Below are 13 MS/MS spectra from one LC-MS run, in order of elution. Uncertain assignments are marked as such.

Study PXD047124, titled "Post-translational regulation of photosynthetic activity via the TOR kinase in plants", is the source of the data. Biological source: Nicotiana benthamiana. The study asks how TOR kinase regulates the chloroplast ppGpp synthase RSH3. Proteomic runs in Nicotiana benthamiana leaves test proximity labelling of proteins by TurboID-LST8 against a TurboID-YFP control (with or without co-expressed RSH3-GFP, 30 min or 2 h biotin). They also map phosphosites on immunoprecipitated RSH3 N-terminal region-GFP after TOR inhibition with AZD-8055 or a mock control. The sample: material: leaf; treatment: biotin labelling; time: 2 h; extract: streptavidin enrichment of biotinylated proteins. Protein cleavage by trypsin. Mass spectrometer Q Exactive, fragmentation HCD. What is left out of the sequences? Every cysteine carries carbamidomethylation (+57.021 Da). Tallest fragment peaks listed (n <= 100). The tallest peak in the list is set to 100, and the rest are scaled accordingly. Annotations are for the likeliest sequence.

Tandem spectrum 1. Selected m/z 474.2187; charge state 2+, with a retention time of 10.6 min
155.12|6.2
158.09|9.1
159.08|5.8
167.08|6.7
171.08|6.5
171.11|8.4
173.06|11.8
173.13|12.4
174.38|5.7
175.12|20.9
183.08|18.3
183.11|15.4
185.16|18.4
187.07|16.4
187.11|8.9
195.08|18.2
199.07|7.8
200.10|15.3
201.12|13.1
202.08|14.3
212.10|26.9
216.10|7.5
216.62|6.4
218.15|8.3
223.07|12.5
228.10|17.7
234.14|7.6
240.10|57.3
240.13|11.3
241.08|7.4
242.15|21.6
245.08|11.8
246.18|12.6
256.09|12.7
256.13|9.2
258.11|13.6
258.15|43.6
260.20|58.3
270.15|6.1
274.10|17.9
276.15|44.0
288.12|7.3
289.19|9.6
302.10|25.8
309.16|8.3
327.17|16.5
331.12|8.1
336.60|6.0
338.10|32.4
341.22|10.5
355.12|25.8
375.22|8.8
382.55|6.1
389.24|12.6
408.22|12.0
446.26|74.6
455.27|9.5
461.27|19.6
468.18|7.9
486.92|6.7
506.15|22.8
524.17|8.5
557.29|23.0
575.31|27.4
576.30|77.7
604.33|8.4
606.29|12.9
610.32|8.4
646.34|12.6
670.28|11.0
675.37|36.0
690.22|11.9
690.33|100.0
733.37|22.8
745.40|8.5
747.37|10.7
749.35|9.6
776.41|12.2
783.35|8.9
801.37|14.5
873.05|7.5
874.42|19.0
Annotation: y2 +EK at 276.15; y3 +L at 389.24; y4 +G at 446.26; y5 +E at 575.31; y6 +D at 690.33; b2 +EQ at 258.11; y2-H2O at 258.15; y5-H2O at 557.29; y7-NH3 at 801.37; b2-H2O at 240.10; b2-NH3 at 241.08; b3-H2O at 355.12; internal-DEG at 302.10
Candidate: EQDEGLEK (probable)
Modifications: none | Chemical formula: C38H62N10O18 | Calculated mass: 946.4244 Da | Neutral mass: 946.423 Da

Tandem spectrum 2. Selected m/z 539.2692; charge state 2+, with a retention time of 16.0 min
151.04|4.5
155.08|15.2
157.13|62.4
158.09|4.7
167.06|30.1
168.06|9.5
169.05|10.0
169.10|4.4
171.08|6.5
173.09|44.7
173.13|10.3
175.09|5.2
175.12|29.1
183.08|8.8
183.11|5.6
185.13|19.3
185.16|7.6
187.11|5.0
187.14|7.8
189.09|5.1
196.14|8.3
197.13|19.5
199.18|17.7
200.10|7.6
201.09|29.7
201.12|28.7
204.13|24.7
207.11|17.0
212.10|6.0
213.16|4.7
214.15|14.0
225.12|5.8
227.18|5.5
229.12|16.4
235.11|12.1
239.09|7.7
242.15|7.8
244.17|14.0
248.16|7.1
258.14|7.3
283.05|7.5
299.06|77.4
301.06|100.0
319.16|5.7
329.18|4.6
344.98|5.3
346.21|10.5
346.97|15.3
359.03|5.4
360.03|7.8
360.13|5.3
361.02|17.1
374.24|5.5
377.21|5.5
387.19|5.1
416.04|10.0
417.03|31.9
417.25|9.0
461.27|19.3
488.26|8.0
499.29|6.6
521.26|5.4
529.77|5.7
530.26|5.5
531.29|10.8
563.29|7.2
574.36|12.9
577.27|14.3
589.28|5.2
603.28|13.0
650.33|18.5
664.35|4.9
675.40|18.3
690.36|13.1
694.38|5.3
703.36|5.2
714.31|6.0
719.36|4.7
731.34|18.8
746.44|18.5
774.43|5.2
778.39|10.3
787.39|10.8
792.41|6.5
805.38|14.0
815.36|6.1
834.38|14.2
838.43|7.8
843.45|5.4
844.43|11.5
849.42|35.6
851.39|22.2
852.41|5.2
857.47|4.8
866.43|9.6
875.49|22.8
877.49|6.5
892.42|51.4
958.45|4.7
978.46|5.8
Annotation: y1 +R at 175.12; y3 +TT at 377.21; y4 +W at 563.29; y5 +S at 650.33; y6 +Q at 778.39; y7 +A at 849.42; y8 +E at 978.46; b2 +VE at 229.12; y1-NH3 at 158.09; a2 at 201.12; parent-H2O++ at 530.26
Candidate: VEAQSWTTR (probable)
Modifications: none | Chemical formula: C46H72N14O16 | Calculated mass: 1076.5251 Da | Neutral mass: 1076.524 Da

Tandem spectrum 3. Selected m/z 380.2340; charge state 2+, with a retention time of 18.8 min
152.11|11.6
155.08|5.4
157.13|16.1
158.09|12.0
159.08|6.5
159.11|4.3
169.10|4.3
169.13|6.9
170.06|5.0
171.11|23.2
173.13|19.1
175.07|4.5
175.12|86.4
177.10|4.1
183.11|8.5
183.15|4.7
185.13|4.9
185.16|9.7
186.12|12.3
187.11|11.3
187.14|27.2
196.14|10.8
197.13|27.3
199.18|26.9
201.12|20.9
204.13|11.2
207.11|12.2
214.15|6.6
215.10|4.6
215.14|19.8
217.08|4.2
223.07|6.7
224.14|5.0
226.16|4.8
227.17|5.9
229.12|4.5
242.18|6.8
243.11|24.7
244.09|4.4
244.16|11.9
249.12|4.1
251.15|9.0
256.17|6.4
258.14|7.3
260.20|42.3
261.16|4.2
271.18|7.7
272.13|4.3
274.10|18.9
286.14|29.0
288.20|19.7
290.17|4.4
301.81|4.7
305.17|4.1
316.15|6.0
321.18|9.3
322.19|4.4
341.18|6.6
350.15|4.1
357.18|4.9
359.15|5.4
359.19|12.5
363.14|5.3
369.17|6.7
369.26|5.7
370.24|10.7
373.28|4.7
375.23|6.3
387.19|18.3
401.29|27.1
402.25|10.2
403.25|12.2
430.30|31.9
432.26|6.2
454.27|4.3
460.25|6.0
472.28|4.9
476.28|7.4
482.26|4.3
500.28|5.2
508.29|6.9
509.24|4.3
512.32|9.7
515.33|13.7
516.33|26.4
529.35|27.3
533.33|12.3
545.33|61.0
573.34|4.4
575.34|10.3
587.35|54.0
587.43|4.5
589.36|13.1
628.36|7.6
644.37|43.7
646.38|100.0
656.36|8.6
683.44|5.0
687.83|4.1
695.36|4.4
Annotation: no ion series assigned
Candidate: unidentified
Neutral mass: 758.453 Da

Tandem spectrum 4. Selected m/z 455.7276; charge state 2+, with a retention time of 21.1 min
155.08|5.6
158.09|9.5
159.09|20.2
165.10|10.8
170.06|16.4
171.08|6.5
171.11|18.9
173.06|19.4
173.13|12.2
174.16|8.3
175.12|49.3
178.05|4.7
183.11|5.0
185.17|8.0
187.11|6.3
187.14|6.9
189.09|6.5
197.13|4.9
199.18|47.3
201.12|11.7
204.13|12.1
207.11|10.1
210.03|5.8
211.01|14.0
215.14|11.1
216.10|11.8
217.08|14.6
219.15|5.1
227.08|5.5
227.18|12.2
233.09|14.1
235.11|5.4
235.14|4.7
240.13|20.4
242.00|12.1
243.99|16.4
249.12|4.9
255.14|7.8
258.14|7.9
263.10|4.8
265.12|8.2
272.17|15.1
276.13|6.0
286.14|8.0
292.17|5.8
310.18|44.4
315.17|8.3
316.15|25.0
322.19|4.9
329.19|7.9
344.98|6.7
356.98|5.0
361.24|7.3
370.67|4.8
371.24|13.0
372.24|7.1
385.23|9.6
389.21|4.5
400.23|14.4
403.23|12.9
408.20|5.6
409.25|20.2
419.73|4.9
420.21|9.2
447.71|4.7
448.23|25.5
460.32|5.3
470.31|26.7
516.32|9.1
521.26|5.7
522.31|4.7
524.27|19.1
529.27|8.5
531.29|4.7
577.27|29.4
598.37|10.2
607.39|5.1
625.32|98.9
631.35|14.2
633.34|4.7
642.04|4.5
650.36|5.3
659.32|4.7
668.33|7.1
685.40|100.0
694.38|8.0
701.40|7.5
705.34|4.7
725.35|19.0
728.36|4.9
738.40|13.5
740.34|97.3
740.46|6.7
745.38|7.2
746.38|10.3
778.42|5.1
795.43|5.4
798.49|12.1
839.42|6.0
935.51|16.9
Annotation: y2 +YK at 310.18; y3 +V at 409.25; y4 +D at 524.27; y5 +T at 625.32; y6 +L at 738.40; y7 +G at 795.43; b2 +DG at 173.06; b3 +L at 286.14; y2-H2O at 292.17; y7-H2O++ at 389.21; a3 at 258.14
Candidate: DGLTDVYK (probable)
Modifications: none | Chemical formula: C40H63N9O15 | Calculated mass: 909.4444 Da | Neutral mass: 909.441 Da

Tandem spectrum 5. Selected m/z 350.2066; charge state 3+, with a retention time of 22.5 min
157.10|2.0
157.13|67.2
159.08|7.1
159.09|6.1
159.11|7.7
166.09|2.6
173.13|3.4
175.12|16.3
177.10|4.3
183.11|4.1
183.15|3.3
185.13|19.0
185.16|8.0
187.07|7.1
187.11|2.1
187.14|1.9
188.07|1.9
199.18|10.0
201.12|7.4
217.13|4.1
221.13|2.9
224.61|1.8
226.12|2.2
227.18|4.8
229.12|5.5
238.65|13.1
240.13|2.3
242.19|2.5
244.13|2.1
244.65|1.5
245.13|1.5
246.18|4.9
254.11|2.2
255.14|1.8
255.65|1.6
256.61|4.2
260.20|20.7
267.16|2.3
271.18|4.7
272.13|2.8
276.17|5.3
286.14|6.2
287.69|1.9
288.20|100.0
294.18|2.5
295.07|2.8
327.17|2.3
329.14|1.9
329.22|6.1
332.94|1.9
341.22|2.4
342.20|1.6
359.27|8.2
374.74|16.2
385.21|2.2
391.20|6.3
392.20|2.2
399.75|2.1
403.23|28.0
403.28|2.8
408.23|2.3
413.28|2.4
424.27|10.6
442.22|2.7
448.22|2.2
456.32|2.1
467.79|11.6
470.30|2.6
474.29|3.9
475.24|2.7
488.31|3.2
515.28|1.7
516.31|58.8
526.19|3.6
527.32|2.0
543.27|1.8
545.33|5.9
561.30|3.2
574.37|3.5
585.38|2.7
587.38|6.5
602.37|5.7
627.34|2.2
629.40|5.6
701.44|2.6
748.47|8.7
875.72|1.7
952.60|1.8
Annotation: y2 +IK at 260.20; y3 +V at 359.27; y4 +E at 488.31; y5 +G at 545.33; b2 +FK at 276.17; b3 +D at 391.20; b5 +IG at 561.30; y2-H2O at 242.19; y4-H2O at 470.30; y5-H2O at 527.32; b4-NH3++ at 244.13
Candidate: FKDIGEVIK (probable)
Modifications: none | Chemical formula: C49H81N11O14 | Calculated mass: 1047.5964 Da | Neutral mass: 1047.598 Da

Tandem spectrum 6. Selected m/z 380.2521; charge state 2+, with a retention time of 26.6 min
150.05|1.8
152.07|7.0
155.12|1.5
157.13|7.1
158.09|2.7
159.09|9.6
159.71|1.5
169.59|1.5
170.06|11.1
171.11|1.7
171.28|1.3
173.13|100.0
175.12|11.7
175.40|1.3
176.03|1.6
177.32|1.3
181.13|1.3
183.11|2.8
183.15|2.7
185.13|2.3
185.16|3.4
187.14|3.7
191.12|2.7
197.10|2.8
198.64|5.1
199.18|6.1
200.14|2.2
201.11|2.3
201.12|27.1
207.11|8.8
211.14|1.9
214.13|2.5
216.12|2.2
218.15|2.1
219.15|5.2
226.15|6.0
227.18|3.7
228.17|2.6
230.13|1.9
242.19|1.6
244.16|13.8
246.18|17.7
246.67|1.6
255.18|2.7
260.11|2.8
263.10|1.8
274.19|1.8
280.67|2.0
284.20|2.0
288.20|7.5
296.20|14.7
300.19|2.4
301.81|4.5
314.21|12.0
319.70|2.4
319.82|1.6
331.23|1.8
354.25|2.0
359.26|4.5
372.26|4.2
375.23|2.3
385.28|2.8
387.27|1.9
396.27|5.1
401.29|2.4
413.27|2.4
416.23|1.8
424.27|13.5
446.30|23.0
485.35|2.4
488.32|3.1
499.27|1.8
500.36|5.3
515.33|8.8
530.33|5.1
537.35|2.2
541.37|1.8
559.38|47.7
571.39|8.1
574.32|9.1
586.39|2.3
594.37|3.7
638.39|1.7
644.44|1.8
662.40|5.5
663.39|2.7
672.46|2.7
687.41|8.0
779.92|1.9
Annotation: y2 +VK at 246.18; y3 +L at 359.26; y4 +S at 446.30; y5 +I at 559.38; y6 +L at 672.46; b2 +SL at 201.12; b3 +I at 314.21; y2-H2O at 228.17; y5-H2O at 541.37; b2-H2O at 183.11; b3-H2O at 296.20; a2 at 173.13; internal-LI-CO at 199.18; internal-LI at 227.18; internal-SLV at 300.19; internal-ISLV at 413.27
Candidate: SLISLVK (possible); or SLLSLVK (unlikely)
I/L variants: identical fragment masses.
Neutral mass: 758.490 Da

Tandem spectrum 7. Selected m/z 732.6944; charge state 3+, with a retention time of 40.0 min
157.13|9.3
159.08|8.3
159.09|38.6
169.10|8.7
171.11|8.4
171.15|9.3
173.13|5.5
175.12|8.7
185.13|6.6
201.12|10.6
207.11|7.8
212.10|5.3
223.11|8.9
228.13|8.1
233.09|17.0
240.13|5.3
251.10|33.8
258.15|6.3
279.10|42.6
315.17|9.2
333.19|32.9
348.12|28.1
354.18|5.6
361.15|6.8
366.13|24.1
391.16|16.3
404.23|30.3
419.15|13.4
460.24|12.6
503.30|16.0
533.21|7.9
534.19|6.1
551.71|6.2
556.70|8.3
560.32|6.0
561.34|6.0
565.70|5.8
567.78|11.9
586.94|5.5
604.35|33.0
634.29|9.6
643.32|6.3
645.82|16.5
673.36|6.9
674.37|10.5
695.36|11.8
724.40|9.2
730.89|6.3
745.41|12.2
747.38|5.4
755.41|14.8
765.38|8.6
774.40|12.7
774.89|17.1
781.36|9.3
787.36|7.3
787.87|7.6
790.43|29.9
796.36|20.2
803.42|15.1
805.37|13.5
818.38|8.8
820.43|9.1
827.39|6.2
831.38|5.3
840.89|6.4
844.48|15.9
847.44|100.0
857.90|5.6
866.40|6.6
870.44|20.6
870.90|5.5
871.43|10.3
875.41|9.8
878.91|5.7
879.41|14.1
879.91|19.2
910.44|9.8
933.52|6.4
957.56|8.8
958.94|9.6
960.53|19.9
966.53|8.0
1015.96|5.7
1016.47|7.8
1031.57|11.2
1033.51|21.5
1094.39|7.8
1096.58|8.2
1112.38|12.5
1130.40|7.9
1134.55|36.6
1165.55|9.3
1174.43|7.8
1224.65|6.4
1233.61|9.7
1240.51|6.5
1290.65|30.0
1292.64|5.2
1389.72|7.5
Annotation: no ion series assigned
Candidate: none found
Neutral mass: 2195.061 Da

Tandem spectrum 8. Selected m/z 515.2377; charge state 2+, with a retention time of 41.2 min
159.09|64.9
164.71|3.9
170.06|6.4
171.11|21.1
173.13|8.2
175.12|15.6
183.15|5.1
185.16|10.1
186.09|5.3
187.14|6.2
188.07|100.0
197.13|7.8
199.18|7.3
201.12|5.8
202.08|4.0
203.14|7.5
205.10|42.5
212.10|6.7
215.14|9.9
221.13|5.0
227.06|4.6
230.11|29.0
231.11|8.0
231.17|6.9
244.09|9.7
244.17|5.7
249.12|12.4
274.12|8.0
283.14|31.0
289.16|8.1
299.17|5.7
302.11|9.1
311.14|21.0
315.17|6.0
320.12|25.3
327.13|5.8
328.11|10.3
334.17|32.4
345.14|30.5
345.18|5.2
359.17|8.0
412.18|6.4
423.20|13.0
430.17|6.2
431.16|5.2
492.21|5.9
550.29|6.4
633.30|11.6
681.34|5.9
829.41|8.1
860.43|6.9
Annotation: no ion series assigned
Candidate: no reliable match
Neutral mass: 1028.461 Da

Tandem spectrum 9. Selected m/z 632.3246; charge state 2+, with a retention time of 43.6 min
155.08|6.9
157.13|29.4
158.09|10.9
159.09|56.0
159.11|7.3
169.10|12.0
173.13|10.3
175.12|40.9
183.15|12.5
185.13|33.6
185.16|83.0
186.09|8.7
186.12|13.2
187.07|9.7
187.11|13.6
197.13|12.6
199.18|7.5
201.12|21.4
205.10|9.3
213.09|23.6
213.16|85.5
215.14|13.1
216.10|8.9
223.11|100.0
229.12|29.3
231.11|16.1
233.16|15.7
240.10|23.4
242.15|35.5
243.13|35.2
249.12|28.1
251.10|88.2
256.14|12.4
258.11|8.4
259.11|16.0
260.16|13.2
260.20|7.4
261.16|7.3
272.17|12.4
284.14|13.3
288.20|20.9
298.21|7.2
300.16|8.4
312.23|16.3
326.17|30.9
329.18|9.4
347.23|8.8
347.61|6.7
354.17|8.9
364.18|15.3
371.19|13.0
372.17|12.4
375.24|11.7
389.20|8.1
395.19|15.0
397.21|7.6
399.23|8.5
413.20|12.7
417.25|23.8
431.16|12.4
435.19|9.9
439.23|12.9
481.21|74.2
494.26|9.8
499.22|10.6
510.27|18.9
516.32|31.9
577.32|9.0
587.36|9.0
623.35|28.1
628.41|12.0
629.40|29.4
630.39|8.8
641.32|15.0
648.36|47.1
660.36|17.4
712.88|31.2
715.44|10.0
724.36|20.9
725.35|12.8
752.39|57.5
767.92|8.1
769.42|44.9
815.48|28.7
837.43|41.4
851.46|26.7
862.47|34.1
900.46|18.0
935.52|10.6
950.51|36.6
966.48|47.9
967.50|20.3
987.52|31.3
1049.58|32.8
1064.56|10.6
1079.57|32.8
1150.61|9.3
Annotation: y1 +R at 175.12; y2 +I at 288.20; y3 +E at 417.25; y4 +V at 516.32; y5 +L at 629.40; y6 +W at 815.48; y8 +GD at 987.52; y8++ at 494.26; y1-NH3 at 158.09; b2-H2O at 259.11; b4-H2O at 431.16; a2 at 249.12; Imm-W at 159.09
Candidate: EFGDWLVEIR (probable)
Modifications: none | Chemical formula: C59H86N14O17 | Calculated mass: 1262.6295 Da | Neutral mass: 1262.635 Da

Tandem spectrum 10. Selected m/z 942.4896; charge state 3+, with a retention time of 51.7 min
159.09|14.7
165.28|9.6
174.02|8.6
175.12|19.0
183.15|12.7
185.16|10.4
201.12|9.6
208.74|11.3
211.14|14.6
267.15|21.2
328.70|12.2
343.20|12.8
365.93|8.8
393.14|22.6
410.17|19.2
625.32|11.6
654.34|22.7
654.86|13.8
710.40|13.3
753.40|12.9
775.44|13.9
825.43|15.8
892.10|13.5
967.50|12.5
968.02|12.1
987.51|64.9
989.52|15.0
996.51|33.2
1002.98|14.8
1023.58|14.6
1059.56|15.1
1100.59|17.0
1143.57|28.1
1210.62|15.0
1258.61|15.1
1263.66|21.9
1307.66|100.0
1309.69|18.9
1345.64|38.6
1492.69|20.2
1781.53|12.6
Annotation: no ion series assigned
Candidate: not identified
Neutral mass: 2824.447 Da

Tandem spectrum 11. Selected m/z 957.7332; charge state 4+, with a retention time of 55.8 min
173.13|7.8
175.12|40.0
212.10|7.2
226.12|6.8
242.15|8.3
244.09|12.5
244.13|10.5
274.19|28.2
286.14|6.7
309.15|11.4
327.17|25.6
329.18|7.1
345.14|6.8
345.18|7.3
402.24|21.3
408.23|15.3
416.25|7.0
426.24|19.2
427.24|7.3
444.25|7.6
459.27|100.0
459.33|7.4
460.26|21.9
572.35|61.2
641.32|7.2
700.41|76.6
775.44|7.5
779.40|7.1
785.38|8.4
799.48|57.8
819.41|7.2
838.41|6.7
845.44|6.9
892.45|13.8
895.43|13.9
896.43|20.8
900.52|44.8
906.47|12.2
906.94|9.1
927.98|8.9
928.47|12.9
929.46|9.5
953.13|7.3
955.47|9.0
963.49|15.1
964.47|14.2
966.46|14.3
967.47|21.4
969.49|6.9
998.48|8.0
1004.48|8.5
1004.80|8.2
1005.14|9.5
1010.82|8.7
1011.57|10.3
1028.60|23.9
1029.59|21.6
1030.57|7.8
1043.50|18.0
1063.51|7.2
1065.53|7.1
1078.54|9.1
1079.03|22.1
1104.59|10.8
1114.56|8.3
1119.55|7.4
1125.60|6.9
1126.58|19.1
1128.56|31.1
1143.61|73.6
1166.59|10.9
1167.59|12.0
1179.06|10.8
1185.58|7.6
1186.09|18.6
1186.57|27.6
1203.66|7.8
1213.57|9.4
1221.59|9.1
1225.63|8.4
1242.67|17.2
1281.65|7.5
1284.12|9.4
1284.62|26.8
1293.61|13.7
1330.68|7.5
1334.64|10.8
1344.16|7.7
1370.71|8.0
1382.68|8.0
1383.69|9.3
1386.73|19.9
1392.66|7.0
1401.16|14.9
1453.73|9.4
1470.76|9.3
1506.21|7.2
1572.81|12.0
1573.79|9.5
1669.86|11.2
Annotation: no ion series assigned
Candidate: unknown
Neutral mass: 3826.904 Da

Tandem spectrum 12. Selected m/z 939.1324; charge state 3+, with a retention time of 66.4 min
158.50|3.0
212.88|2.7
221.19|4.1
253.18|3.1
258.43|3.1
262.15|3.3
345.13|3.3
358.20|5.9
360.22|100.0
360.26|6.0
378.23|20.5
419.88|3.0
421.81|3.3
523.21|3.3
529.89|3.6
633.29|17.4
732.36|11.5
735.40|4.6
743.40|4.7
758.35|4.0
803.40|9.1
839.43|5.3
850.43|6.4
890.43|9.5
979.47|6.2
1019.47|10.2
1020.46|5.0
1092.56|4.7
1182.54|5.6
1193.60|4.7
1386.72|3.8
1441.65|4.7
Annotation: no ion series assigned
Candidate: unassigned
Neutral mass: 2814.375 Da

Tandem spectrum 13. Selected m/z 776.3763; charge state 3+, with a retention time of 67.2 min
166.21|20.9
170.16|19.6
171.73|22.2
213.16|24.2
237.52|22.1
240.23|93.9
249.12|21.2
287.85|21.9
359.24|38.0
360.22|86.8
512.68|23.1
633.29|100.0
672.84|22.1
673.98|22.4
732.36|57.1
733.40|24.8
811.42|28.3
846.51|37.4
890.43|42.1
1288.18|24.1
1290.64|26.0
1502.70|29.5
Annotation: no ion series assigned
Candidate: unassigned
Neutral mass: 2326.107 Da